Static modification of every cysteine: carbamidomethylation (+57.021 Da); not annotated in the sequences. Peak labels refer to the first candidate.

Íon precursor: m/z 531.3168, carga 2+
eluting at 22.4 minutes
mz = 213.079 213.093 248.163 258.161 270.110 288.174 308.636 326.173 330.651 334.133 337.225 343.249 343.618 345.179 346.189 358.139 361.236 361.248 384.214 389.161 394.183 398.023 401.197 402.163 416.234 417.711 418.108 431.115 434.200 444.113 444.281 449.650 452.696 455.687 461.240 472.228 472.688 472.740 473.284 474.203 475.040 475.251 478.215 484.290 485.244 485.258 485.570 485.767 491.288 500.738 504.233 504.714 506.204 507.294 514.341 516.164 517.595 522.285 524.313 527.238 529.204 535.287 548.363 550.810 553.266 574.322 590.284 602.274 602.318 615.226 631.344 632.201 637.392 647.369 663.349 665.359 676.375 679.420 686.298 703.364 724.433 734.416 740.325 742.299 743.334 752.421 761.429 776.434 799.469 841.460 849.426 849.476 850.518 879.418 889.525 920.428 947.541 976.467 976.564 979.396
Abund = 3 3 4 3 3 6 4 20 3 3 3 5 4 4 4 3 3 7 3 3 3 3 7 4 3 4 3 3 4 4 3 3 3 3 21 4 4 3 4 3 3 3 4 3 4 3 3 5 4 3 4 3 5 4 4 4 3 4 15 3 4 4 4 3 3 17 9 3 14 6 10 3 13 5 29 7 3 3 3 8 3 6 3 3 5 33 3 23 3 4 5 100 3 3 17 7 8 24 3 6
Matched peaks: 248.163 = y2 +TK, 361.248 = y3 +I, 524.313 = y4 +Y, 637.392 = y5 +I, 752.421 = y6 +D, 849.476 = y7 +P, 507.294 = y4-17, 734.416 = y6-18, 416.234 = y7-18(2+), 326.173 = int PDI, 491.288 = int IYIT
Possible identities:
- LVPDIYITK (0.99)
Modified residues: none; Theoretical neutral mass: 1060.6168 Da; Mass error: +2.1 ppm; Intensity explained: 31%; Cleavages seen: 6 of 8; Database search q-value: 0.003

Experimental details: The digesting enzyme was trypsin. The peptides were measured on timsTOF Pro.